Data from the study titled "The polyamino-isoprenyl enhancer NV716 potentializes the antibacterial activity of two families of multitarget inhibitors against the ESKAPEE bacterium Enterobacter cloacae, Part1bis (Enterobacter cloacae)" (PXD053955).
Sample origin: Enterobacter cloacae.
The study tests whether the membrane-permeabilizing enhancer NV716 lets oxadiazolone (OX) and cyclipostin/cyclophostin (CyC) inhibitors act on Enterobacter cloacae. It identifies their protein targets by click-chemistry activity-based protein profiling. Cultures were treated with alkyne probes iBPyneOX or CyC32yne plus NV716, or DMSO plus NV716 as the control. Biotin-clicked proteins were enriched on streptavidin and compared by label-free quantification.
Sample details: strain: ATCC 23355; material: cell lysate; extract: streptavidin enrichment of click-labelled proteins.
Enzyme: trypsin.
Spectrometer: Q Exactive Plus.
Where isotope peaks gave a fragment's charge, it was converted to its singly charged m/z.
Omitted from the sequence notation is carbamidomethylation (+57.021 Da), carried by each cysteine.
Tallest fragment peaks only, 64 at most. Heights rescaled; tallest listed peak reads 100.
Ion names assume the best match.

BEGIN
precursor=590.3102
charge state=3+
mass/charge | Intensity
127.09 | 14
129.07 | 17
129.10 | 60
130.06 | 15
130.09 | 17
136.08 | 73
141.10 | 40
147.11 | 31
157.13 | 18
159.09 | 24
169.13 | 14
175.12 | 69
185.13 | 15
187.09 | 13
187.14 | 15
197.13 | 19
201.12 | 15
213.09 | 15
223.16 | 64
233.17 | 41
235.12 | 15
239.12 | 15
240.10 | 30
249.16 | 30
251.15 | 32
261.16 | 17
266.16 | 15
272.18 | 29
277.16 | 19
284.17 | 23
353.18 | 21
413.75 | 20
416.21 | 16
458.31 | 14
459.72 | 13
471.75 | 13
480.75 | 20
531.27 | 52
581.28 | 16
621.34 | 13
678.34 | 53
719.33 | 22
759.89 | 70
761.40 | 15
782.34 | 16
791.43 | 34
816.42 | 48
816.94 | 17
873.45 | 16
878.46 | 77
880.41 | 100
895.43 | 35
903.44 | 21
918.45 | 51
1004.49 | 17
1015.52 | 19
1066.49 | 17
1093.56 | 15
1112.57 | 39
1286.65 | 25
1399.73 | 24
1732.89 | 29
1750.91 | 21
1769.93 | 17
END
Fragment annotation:
* 175.12 = y1+
* 531.27 = y4+
* 678.34 = y5+
* 791.43 = y6+
* 878.46 = y7+
* 1015.52 = y8+
* 1112.57 = y9+
* 1399.73 = y12+
* 416.21 = y3-H2O+
* 239.12 = b2-H2O+
* 240.10 = b2-NH3+
* 353.18 = b3-NH3+
* 873.45 = b8-H2O+
* 480.75 = b9-H2O++
Peptide candidates: {"QQLLSSPHSLFPVCR": "99%"}
Mods: only the fixed ones; Formula: C78H125N23O22S; Precursor error: -0.1 ppm; Measured neutral mass: 1767.909 Da; Order not shown by the fragments: Q1-L3, L4-S6, P12-C14